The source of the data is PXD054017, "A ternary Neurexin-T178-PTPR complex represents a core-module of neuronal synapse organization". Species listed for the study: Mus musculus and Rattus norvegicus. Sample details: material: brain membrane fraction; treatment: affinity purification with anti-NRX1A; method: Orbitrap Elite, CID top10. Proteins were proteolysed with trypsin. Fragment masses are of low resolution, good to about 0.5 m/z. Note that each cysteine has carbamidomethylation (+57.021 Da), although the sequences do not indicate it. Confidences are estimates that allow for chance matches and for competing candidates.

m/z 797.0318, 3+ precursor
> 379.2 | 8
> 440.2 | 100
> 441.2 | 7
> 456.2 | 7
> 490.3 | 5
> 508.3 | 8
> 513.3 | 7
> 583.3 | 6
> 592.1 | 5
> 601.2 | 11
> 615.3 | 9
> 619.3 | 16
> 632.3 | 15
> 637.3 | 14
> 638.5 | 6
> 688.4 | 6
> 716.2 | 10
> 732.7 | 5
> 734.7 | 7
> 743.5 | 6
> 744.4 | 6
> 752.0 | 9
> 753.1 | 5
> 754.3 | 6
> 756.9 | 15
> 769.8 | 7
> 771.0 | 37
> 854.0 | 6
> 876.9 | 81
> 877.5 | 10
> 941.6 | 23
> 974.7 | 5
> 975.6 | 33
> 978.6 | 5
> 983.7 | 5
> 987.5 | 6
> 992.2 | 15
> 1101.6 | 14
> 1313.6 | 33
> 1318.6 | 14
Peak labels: 379.2 is a4, 440.2 is y4, 441.2 is y4 isotope, 490.3 is b5-H2O, 508.3 is b5, 601.2 is y12 2+, 619.3 is b6-H2O, 637.3 is b6, 638.5 is b6 isotope, 716.2 is y20 3+, 756.9 is b14 2+, 771.0 is y15 2+, 876.9 is y17 2+, 877.5 is y9, 941.6 is y18 2+, 975.6 is b19 2+, 992.2 is y19 2+, 1318.6 is b12
Best hit: GADYTEPDSPREPPGGAHDPAPR (probable, 90%)
Modifications: none; Precursor mass error: +0.2 ppm; Matched intensity: 70%; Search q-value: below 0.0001; Source protein: Voltage-dependent P/Q-type calcium channel subunit alpha-1A (Cacna1a, P97445); Residues: 2295-2317; Observed mass: 2388.074 Da; Order taken from the database: G1-D3, P7-D8, S9-R11, G15-D19, P20-R23